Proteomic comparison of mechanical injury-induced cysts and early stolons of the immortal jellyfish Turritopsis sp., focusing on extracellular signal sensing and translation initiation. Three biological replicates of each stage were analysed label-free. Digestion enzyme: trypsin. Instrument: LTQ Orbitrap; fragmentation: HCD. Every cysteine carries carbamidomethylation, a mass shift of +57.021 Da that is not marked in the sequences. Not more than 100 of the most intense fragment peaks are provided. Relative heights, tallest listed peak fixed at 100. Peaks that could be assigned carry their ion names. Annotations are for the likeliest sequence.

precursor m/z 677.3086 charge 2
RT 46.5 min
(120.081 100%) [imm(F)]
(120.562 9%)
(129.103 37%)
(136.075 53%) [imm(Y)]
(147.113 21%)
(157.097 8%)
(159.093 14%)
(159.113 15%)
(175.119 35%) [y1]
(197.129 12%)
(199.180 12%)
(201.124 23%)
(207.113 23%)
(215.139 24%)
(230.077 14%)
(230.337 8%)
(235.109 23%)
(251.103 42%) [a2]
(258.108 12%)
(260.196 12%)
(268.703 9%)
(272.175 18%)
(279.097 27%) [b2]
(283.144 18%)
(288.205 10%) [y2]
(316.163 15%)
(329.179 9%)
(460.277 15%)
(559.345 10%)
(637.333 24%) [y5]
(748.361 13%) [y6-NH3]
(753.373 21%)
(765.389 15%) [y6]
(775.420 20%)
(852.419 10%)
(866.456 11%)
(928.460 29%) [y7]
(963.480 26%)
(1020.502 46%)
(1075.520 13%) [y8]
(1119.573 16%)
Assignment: DYFYQYGEIR, firm, 99%
Mods: none
Formula: C64H84N14O19
Calculated mass: 1352.6037 Da
Precursor error: -0.8 ppm
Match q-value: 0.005
Order not fixed by the main ion series: D1-Y2, Y6-E8